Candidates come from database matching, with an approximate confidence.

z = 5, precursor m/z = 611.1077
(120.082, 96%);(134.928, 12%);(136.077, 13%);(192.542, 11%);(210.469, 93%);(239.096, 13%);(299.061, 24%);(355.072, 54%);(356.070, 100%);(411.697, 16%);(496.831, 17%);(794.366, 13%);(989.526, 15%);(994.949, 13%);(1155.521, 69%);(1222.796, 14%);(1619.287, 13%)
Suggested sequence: DRHENIGFGEIGFDALQYVVHHEQLK (0.60)
Peak assignments: {"imm F": 120.082, "imm Y": 136.077, "b7++": 411.697, "b14++": 794.366, "b10+": 1155.521}

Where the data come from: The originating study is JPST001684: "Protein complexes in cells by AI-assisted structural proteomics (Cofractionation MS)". Sample organism: Bacillus subtilis subsp. subtilis str. 168. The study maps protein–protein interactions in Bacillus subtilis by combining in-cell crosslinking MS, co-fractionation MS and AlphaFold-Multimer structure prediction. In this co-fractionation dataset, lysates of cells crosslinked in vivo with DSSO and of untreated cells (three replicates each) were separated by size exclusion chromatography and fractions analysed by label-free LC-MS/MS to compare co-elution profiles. Conditions of this sample: strain: 168. Enzyme used for proteolysis: trypsin. The measurements were made on Q Exactive.